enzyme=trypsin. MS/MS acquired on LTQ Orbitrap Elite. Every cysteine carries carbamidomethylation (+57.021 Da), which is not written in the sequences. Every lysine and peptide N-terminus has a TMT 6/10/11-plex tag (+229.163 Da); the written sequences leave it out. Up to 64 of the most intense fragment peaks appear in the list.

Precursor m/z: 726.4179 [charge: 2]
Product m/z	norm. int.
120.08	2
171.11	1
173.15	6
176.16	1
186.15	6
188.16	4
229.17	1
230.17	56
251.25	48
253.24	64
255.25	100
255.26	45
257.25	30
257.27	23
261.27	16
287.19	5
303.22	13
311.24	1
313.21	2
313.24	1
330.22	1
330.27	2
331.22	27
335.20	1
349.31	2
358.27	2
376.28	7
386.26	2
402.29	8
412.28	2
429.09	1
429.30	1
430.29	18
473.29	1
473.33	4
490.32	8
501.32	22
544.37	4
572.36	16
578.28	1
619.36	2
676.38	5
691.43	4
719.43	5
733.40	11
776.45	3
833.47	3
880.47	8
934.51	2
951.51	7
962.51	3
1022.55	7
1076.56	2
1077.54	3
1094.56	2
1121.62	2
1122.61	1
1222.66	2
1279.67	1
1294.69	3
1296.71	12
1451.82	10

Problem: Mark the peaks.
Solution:
y1 +K	376.28
y2 +N	490.32
y3 +E	619.36
y4 +G	676.38
y5 +G	733.40
y6 +F	880.47
y7 +A	951.51
y8 +A	1022.55
y9 +V	1121.62
b1 +T	331.22
b2 +V	430.29
b3 +A	501.32
b4 +A	572.36
b5 +F	719.43
b6 +G	776.45
b7 +G	833.47
b8 +E	962.51
b9 +N	1076.56
y1-H2O	358.27
y2-NH3	473.29
b2-H2O	412.28
a1	303.22
a2	402.29
a3	473.33
a4	544.37
a5	691.43
parent	1451.82
F immonium	120.08
whole tag	230.17

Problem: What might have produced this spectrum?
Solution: TVAAFGGENK
Est. probability: 99%
Alternatives: -

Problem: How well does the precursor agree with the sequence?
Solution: The theoretical m/z is 726.4166, which gives an error of +1.8 ppm.

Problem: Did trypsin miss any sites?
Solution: No.